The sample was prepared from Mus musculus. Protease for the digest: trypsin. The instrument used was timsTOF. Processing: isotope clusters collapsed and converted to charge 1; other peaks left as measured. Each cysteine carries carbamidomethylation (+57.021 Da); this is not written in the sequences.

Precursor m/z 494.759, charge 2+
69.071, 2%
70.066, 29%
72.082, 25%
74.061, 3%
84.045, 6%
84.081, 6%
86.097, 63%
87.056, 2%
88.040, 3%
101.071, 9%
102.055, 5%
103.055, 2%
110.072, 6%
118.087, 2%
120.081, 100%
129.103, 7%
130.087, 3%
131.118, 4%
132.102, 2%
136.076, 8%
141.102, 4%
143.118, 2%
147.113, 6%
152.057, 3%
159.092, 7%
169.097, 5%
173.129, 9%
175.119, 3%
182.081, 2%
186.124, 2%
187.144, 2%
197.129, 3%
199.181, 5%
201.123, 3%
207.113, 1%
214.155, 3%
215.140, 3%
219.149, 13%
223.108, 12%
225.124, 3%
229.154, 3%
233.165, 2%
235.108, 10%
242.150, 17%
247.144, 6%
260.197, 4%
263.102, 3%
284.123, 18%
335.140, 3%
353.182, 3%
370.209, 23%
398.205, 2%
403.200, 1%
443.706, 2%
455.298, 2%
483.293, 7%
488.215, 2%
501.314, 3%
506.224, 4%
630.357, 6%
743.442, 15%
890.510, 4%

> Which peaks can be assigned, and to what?
ion	m/z
y2	223.108
y5	506.224
b2	242.150
b3	370.209
b4	483.293
y5-18	488.215
b2-17	225.124
b3-17	353.182
a2	214.155
a4	455.298
internal-PA-28	141.102
internal-PA	169.097
internal-DF-28	235.108
internal-DF	263.102
internal-PAD	284.123
imm P	70.066
imm Q-17	84.045
imm L/I	86.097
imm D	88.040
imm Q	101.071
imm F	120.081

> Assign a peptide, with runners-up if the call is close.
LQQLPADFG
Assignment confidence: 95%

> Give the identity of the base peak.
m/z 120.081 is imm F: the immonium ion of phenylalanine.

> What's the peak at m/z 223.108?
m/z 223.108 is assigned as y2, that is, the last 2 residues (FG), charge 1+.

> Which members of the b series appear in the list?
b2, b3 and b4.

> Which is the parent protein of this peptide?
Leucine-rich repeat-containing protein 59 (Lrrc59, Q922Q8), residues 74 to 82.